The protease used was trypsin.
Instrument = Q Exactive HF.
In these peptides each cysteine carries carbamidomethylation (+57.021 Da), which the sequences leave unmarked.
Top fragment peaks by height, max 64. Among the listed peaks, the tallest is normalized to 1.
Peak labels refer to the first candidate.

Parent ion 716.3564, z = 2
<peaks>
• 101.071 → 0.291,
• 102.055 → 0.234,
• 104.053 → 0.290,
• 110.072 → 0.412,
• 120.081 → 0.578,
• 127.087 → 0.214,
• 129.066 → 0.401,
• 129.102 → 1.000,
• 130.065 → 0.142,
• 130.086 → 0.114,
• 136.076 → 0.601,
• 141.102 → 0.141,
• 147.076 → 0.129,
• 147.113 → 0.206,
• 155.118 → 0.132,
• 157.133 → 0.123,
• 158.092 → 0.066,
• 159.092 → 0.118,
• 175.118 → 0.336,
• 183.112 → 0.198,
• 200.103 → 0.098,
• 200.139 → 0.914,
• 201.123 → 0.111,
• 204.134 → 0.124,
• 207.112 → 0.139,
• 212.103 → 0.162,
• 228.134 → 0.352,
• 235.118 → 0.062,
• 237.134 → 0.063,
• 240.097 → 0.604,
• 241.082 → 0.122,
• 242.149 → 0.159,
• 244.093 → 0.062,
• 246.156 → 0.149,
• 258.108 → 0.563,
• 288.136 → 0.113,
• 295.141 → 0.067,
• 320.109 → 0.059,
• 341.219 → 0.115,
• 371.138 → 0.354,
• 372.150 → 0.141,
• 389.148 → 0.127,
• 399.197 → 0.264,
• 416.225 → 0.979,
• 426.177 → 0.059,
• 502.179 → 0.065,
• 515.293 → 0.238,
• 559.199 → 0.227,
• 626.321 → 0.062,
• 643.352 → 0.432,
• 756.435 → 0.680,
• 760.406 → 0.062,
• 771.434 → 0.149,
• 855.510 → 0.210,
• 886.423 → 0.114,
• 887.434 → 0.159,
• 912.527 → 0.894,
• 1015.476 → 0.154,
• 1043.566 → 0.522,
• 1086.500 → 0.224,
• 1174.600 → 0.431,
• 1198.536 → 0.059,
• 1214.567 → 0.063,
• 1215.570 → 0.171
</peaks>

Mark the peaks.
175.118 [y1 +R] | 416.225 [y4 +PGS] | 515.293 [y5 +V] | 643.352 [y6 +Q] | 756.435 [y7 +I] | 855.510 [y8 +V] | 912.527 [y9 +G] | 1043.566 [y10 +M] | 1174.600 [y11 +M] | 258.108 [b2 +EQ] | 389.148 [b3 +M] | 158.092 [y1-NH3] | 399.197 [y4-NH3] | 626.321 [y6-NH3] | 240.097 [b2-H2O] | 241.082 [b2-NH3] | 371.138 [b3-H2O] | 502.179 [b4-H2O] | 559.199 [b5-H2O] | 102.055 [a1] | 200.139 [int. QV-CO] | 228.134 [int. QV] | 242.149 [int. IQ] | 288.136 [int. MGV] | 320.109 [int. MMG] | 341.219 [int. VIQ] | 101.071 [immonium Q] | 104.053 [immonium M]

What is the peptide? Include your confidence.
- EQMMGVIQVPGSR, probability 99%

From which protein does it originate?
t-SNARE coiled-coil homology domain-containing protein (DPMN_079587, A0A9D3YU16), residues 249 to 261.